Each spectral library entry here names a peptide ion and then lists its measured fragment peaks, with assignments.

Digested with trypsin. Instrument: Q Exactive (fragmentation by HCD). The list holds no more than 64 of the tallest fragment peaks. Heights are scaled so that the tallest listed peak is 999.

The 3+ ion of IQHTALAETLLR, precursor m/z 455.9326
  96.774|107
  101.071|106 imm Q
  102.055|179 imm E
  110.071|142 imm H
  120.081|285
  129.102|223
  136.075|107
  143.117|167
  147.112|111
  157.133|83
  171.112|362
  173.092|75
  173.128|114
  175.118|470 y1
  185.128|119
  185.164|177
  187.143|508
  199.180|82
  201.086|77
  201.123|119
  213.159|73
  215.138|136
  225.159|133
  242.149|298 b2
  244.164|118
  262.153|100
  270.180|468
  271.179|75
  284.195|68
  285.199|122
  288.202|319 y2
  318.695|84
  328.240|142
  334.157|176
  342.218|68
  355.232|92
  355.268|81
  356.236|311
  359.202|224 b7-H2O++
  370.148|387
  397.709|106
  401.285|292 y3
  446.218|117
  446.714|113
  450.566|77
  472.283|107
  480.252|70 b4
  502.332|607 y4
  529.307|999
  533.281|173 b5-H2O
  551.289|304 b5
  613.366|150 y5-H2O
  622.326|95
  630.391|207
  631.374|424 y5
  642.390|687
  664.374|168 b6
  684.401|110 y6-H2O
  694.409|79
  695.414|279
  702.413|308 y6
  735.416|97 b7
  741.462|104
  798.481|407
Confidence: confident, 99%

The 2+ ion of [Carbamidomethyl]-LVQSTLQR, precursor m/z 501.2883
  70.066|31
  72.081|90 imm V
  74.060|27 imm T
  81.372|16
  81.378|50
  84.045|13 imm Q-NH3
  84.081|39
  86.097|213 imm L/I
  96.774|37
  98.096|28
  101.071|29 imm Q
  104.053|13
  110.071|14
  120.080|16
  129.102|48
  141.101|48
  143.117|929 a1
  143.125|16
  143.129|15
  147.113|17
  157.133|100
  169.169|14
  175.118|120 y1
  185.127|34
  197.164|101
  204.133|13
  207.112|35
  215.138|12 int. TL
  225.158|17
  242.159|15
  242.185|969 a2
  270.179|179 b2
  276.164|27
  303.175|36 y2
  357.697|68 y6-H2O++
  366.700|25 y6++
  398.237|27 b3
  416.258|15 y3
  443.246|12
  469.746|34
  492.242|39
  504.236|12
  517.306|47 y4
  593.282|36
  604.339|272 y5
  651.814|11
  660.817|54
  664.316|33
  670.329|16
  714.391|63 y6-H2O
  715.372|119 y6-NH3
  728.352|27
  732.396|999 y6
  733.281|10
  753.354|10
  760.384|10
  831.462|226 y7
  841.431|12
  963.461|13
Confidence: probable, 85%